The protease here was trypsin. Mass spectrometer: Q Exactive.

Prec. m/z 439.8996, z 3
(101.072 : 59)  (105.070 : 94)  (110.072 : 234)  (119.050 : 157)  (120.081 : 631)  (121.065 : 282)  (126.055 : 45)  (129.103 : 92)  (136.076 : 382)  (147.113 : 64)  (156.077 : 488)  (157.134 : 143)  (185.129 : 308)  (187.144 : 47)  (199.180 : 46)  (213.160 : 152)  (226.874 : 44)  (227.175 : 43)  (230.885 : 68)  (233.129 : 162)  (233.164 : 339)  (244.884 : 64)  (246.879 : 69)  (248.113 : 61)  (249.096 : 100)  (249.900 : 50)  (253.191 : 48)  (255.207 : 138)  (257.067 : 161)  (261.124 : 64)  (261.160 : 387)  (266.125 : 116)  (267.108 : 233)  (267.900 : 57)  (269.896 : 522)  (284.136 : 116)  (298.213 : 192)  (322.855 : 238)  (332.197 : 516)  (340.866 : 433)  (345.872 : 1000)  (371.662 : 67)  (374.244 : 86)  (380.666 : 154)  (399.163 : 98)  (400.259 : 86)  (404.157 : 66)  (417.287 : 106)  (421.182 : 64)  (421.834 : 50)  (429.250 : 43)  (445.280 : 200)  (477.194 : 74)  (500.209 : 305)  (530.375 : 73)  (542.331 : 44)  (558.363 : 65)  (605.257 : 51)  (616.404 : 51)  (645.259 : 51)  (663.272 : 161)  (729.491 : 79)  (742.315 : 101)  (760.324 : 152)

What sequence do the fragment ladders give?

A neutral mass of 1316.677 Da follows from the precursor at m/z 439.8996 with charge 3+.

Here is the y series, read from the C-terminus and starting from water plus a proton (19.018):
y1 156.077: +137.059 = H
y2 284.136: +128.059 = Q
y3 399.163: +115.027 = D
y4 500.209: +101.046 = T
y5 663.272: +163.063 = Y
y6 760.324: +97.052 = P
What remains between the final y ion and the whole peptide (MH+)? 557.36 = an unresolved gap

b ladder as read from the N-terminus, with a proton (1.007) as the base:
b2 261.160: +260.153 = a gap that could be F + L/I
b3 332.197: +71.037 = A
b4 445.280: +113.083 = L/I
b5 558.363: +113.083 = L/I

Together the steps give [260.153]ALLPYTDQH, with each open stretch written as its mass. Mass does not tell L from I, so L stands for either.

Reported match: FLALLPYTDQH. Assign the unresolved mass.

- FL: calculated 260.152, observed 260.153
Its calculated mass is 1316.676 Da, and the precursor gives 1316.677.

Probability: 0.99
Ions assigned:
101.072  imm Q
110.072  imm H
120.081  imm F
136.076  imm Y
156.077  y1
157.134  internal LA-CO
185.129  internal LA
199.180  internal LL-CO
227.175  internal LL
233.129  internal PY-CO
233.164  a2
261.124  internal PY
261.160  b2
266.125  y2-H2O
267.108  y2-NH3
284.136  y2
298.213  internal LAL
332.197  b3
371.662  y6-H2O++
380.666  y6++
399.163  y3
417.287  a4
445.280  b4
477.194  internal PYTD
500.209  y4
558.363  b5
605.257  internal PYTDQ
645.259  y5-H2O
663.272  y5
742.315  y6-H2O
760.324  y6